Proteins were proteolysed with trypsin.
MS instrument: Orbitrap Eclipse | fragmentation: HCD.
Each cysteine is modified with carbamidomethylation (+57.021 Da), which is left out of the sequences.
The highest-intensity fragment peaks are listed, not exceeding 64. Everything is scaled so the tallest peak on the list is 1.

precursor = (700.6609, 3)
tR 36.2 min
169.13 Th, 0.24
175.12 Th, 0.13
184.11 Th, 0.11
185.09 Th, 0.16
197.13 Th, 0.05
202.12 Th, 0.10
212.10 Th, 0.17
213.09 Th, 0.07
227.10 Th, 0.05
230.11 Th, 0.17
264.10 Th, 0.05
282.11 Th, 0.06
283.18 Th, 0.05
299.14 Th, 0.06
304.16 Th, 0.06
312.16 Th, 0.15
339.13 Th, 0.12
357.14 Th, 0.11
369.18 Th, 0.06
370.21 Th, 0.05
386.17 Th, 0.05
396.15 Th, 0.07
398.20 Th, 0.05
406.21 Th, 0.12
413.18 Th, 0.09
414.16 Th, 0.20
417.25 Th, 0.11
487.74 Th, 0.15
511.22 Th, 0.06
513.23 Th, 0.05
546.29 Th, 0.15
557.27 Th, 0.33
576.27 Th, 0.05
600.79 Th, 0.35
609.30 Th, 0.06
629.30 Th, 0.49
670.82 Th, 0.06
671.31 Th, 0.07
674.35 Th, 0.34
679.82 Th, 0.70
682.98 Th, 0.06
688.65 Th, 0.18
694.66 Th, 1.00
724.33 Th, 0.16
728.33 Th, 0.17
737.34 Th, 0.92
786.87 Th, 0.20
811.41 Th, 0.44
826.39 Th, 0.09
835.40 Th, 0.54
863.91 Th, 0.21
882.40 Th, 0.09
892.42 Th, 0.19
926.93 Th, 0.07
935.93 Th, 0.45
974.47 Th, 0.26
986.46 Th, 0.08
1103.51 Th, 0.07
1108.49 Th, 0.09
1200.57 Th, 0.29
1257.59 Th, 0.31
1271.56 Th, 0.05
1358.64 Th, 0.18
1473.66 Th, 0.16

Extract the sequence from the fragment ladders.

The precursor is at m/z 700.6609, its charge is 3+, and its neutral mass is 2098.961 Da.

The y ladder begins at 19.018 (water plus a proton) and is read from the C-terminus:
y1 175.12: +156.10 = R
y2 304.16: +129.04 = E
y3 417.25: +113.09 = L/I
y4 546.29: +129.04 = E
y5 674.35: +128.06 = Q
y6 811.41: +137.06 = H
y7 974.47: +163.06 = Y
y8 1103.51: +129.04 = E
y9 1200.57: +97.06 = P
y10 1257.59: +57.02 = G
y11 1358.64: +101.05 = T
y12 1473.66: +115.02 = D
Spacing between the final y ion and MH+: 626.31 = an open gap

Together the steps give [626.31]DTGPEYHQELER, with each open stretch written as its mass. Leu and Ile weigh the same, so both are written L.

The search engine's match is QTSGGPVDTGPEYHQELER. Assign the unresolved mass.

- QTSGGPV: calculated 626.302, observed 626.31
Total: 2098.956 Da calculated, 2098.961 Da from the precursor.

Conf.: secure, 99%
Fragment annotation: {"internal-PV-CO": 169.13, "y1": 175.12, "internal-PV": 197.13, "a2": 202.12, "b2-H2O": 212.10, "b2-NH3": 213.09, "internal-PE": 227.10, "b2": 230.11, "b3-H2O": 299.14, "y2": 304.16, "internal-PVD": 312.16, "b4-NH3": 357.14, "internal-GPVD": 369.18, "y6++": 406.21, "b5-H2O": 413.18, "b5-NH3": 414.16, "y3": 417.25, "y7++": 487.74, "b6-NH3": 511.22, "y4": 546.29, "y9++": 600.79, "b7-H2O": 609.30, "y10++": 629.30, "y11-H2O++": 670.82, "y11-NH3++": 671.31, "y5": 674.35, "y11++": 679.82, "precursor-H2O+++": 694.66, "b8-H2O": 724.33, "y12-H2O++": 728.33, "y12++": 737.34, "y13++": 786.87, "y6": 811.41, "y14-H2O++": 826.39, "y14++": 835.40, "y15++": 863.91, "b10-H2O": 882.40, "y16++": 892.42, "y17-H2O++": 926.93, "y17++": 935.93, "y7": 974.47, "y18++": 986.46, "y8": 1103.51, "b12-H2O": 1108.49, "y9": 1200.57, "y10": 1257.59, "b13-H2O": 1271.56, "y11": 1358.64, "y12": 1473.66}